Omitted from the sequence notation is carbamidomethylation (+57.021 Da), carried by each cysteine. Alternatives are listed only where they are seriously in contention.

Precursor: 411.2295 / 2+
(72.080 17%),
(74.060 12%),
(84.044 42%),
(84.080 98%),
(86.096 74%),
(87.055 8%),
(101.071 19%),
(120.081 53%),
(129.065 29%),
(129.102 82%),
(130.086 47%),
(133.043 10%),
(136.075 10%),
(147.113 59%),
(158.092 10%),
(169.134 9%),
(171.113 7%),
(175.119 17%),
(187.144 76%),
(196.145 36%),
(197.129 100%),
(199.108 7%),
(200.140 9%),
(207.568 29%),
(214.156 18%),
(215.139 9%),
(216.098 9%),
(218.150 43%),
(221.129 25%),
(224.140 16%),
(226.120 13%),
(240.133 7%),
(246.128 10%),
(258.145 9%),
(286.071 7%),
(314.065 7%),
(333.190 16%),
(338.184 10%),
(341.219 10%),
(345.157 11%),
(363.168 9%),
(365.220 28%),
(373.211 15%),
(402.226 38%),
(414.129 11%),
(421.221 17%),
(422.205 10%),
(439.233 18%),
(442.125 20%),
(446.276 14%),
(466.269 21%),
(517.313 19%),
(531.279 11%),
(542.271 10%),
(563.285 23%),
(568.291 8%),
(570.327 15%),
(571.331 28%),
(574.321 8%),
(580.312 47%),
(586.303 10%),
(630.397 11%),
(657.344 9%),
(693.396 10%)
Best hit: QINTFAK
Certainty: firm, 99%
Alternatives: none in contention
Elemental formula: C37H60N10O11 | Calculated mass: 820.4443 Da | Intensity explained: 55% | Organism: Pisum sativum | Observed mass: 820.444 Da | Order not fixed by the main ion series: none
Fragment matches:
74.060	immonium T
84.044	immonium Q-NH3
84.080	immonium K-NH3
86.096	immonium L/I
87.055	immonium N
101.071	a1
120.081	immonium F
129.102	y1-H2O
130.086	y1-NH3
147.113	y1
200.140	y2-H2O
214.156	a2
218.150	y2
224.140	b2-H2O
338.184	b3-H2O
345.157	int. NTF-H2O
363.168	int. NTF
365.220	y3
402.226	parent-H2O^2
439.233	b4-H2O
466.269	y4
563.285	y5-NH3
580.312	y5
586.303	b5-H2O
657.344	b6-H2O
693.396	y6

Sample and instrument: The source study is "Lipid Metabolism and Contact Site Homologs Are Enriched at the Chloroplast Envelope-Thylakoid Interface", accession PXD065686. Sample from Lathyrus oleraceus. The sample: material: chloroplast membrane fraction; extract: sucrose gradient membrane fraction, in-gel tryptic digest. The protein sample was treated with trypsin for digestion. Mass spectrometer: Orbitrap Eclipse.